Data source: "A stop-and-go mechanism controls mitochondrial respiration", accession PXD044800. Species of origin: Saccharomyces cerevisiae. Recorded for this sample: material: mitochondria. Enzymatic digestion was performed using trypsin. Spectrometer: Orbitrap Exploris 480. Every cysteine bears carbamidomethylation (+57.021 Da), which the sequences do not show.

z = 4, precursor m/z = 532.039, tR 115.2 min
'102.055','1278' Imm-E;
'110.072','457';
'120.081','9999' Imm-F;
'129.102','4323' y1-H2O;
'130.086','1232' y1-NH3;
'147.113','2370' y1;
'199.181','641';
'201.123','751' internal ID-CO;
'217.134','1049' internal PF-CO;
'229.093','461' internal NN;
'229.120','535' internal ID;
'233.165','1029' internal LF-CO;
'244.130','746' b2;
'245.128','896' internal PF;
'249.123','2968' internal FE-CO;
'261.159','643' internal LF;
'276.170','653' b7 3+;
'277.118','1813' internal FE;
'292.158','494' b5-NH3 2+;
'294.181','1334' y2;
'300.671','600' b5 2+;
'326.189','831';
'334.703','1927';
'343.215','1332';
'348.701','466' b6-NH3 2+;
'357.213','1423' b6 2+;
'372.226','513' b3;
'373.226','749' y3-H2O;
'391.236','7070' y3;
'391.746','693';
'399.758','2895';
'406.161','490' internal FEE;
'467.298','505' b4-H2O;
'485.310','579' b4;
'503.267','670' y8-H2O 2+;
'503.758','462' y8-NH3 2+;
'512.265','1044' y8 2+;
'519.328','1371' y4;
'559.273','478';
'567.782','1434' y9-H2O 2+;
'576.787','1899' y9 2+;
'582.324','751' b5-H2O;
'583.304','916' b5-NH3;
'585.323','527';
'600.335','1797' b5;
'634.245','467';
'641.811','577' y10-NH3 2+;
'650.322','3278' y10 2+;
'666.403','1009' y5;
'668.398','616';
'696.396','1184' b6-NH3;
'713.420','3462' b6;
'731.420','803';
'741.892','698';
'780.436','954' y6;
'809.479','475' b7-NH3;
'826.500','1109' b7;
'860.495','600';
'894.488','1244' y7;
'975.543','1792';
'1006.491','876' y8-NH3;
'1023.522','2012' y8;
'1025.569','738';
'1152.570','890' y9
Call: KDKIDLLFEENNFKPFK
Probability: 0.99
Elemental formula: C100H153N23O28; Matched intensity: 82%; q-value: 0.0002; Protein: Rotenone-insensitive NADH-ubiquinone oxidoreductase, mitochondrial (NDI1, P32340); Residues: 424-440; Organism: Saccharomyces cerevisiae; Precursor neutral mass: 2124.127 Da; Stretches of unproven order: K1-D2